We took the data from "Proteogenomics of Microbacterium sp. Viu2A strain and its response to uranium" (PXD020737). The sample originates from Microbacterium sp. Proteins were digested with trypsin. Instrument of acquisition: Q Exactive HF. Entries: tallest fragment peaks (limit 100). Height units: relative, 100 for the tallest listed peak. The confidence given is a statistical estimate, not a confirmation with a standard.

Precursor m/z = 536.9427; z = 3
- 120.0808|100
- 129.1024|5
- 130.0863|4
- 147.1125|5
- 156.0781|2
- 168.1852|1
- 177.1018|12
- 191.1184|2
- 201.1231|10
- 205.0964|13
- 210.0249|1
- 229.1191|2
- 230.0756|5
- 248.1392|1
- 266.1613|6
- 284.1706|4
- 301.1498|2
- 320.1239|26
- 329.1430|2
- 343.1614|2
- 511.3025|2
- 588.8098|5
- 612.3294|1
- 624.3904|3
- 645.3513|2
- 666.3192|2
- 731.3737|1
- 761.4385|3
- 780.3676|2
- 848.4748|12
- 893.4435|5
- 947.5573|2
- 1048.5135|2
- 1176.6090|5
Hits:
- FGDLGGDVSHLNLHK (confident)
Elemental formula: C71H109N21O22
Theoretical neutral mass: 1607.8056 Da
Precursor mass error: +0.4 ppm
Matched intensity: 91%
Cleavages seen: 10 of 14
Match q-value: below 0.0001
Measured neutral mass: 1607.806 Da
Peak assignments:
imm(F)	120.0808
y1-H2O	129.1024
y1-NH3	130.0863
y1	147.1125
a2	177.1018
internal DL-CO	201.1231
b2	205.0964
internal DL	229.1191
internal GGD	230.0756
y2-H2O	266.1613
y2	284.1706
b3	320.1239
internal GGDV	329.1430
internal GDLG	343.1614
y4	511.3025
y11^2	588.8098
y5	624.3904
y12^2	645.3513
y14^2	731.3737
y6	761.4385
y7	848.4748
y11	1176.6090